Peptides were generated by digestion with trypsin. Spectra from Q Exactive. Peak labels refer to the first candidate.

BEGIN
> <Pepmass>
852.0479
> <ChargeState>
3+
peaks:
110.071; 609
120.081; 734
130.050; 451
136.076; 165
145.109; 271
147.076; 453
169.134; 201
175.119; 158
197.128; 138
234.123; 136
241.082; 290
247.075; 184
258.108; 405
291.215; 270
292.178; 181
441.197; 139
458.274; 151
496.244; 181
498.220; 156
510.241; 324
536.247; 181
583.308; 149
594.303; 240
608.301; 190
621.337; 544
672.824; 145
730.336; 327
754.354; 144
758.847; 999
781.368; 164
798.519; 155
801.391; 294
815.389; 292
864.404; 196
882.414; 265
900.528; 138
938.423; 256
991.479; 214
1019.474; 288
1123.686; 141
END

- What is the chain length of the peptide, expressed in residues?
  Its length is 21 residues.

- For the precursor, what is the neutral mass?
  2553.122 Da; that is (m/z − 1.00728) times 3.

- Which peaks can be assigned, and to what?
  147.076 is y1; 292.178 is b1; 621.337 is b4; 781.368 is b5; 882.414 is b6; 1019.474 is b7; 510.241 is b7^2+; 608.301 is b9^2+; 672.824 is b10^2+; 730.336 is b11^2+; 758.847 is b12^2+; 815.389 is b13^2+; 938.423 is b15^2+; 130.050 is y1-NH3; 258.108 is y2-H2O; 864.404 is b6-H2O; 991.479 is a7; 169.134 is internal PV-CO; 197.128 is internal PV; 247.075 is internal MD; 441.197 is internal PVED; 498.220 is internal PVEDG; 110.071 is Imm-H; 120.081 is Imm-F; 145.109 is cleaved tag

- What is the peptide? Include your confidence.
  (itraq4)-FTLDC(cam)THPVEDGIMDAANFEQ (confidence 0.99)

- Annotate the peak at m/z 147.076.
  You are looking at y1 at m/z 147.076, which corresponds to the last residue (Q), charge 1+.

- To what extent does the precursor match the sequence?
  The mass error is -2.2 ppm, as the calculated m/z is 852.0497.